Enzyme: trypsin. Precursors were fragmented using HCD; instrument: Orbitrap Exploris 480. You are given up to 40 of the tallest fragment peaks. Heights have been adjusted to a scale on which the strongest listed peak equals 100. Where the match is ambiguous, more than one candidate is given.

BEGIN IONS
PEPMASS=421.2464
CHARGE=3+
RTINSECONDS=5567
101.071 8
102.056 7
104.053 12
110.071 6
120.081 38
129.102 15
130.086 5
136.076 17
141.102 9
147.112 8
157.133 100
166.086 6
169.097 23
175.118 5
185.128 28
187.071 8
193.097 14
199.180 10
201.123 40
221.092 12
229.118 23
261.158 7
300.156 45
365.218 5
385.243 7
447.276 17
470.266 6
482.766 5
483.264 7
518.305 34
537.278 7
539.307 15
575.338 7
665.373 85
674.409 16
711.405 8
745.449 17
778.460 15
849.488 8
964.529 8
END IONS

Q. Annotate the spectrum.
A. 147.11 [y1] | 447.28 [y4] | 518.31 [y5] | 665.37 [y6] | 778.46 [y7] | 849.49 [y8] | 964.53 [y9] | 482.77 [y9(2+)] | 539.31 [y10(2+)] | 185.13 [b2] | 129.10 [y1-H2O] | 130.09 [y1-NH3] | 157.13 [a2] | 187.07 [internal DA] | 201.12 [internal LD-CO] | 229.12 [internal LD] | 261.16 [internal IF] | 300.16 [internal LDA] | 120.08 [F immonium]

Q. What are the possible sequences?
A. ALLDAIFASGRK [99%]

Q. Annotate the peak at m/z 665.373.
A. That's y6 at m/z 665.373, in other words the last 6 residues (FASGRK), charge 1+.

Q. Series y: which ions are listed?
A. y1, y4, y5, y6, y7, y8, y9 and y10.

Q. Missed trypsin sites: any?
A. Yes; the enzyme missed 1, after R11.

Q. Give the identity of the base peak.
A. Ion a2 is the peak at m/z 157.133: the first 2 residues (AL), charge 1+, minus CO.